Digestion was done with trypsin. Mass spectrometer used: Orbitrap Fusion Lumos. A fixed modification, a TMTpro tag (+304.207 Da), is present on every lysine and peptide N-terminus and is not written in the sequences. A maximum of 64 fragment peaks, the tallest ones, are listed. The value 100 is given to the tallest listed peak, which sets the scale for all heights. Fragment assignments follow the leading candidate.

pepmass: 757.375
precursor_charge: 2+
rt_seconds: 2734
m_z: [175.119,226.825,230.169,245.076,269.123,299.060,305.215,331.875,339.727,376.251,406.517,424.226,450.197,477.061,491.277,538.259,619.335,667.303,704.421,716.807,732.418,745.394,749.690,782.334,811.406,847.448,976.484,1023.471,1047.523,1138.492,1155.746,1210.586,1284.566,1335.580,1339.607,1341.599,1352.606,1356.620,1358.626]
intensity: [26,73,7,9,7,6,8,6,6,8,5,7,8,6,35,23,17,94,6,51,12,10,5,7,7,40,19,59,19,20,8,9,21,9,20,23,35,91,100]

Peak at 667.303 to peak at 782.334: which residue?
The residue matching the gap of 115.031 is asparagine (N) with deamidation, residue mass 115.027.

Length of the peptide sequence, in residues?
Length: 10 residues.

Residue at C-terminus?
The residue is arginine (R).

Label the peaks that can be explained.
- 175.119: y1
- 245.076: N[Deamidated]E internal
- 305.215: cleaved tag
- 376.251: b1
- 450.197: y3-NH3
- 491.277: b2
- 538.259: y4
- 619.335: b3
- 667.303: y5
- 704.421: a4
- 732.418: b4
- 782.334: y6
- 847.448: b5
- 976.484: b6
- 1023.471: y8
- 1047.523: b7
- 1138.492: y9
- 1210.586: b8

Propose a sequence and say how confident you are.
ADQIN[Deamidated]EAYER (secure)

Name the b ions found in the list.
b1, b2, b3, b4, b5, b6, b7 and b8.